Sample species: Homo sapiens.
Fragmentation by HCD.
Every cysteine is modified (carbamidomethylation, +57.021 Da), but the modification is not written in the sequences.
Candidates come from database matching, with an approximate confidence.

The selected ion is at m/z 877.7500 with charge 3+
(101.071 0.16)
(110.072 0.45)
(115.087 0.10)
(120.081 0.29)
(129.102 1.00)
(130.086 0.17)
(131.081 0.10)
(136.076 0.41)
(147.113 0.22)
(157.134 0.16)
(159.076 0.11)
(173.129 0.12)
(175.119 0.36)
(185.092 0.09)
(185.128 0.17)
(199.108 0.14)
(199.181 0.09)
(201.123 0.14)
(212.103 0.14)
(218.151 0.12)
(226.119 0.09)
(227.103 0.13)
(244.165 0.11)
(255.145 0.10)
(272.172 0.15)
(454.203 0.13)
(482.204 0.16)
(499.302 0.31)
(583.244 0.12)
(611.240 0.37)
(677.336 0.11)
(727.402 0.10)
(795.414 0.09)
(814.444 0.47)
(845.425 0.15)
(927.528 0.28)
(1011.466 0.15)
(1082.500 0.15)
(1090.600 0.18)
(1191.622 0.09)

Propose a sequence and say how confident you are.
SAADHEPESKVECTYISIDQVPR
Est. probability: 99%

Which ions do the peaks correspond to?
814.444 y7; 110.072 Imm-H; 136.076 Imm-Y; 611.240 b6; 175.119 y1; 499.302 y4; 927.528 y8; 1090.600 y9; 101.071 Imm-Q; 482.204 b5; 272.172 y2; 845.425 y14-H2O++; 199.108 int. EP-CO; 212.103 b3-H2O; 201.123 int. IS; 227.103 int. EP; 454.203 a5; 583.244 a6; 173.129 int. IS-CO; 159.076 b2; 131.081 a2; 727.402 y6; 255.145 y2-NH3; 1191.622 y10

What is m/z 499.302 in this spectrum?
The annotation at m/z 499.302 is y4, which stands for the last 4 residues (QVPR), charge 1+.

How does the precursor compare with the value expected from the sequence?
The error is 0.0 ppm relative to the theoretical m/z of 877.7500.

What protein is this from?
Secernin-1 (SCRN1, Q12765), residues 42 to 64.

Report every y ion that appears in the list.
y1, y2, y4, y6, y7, y8, y9 and y10.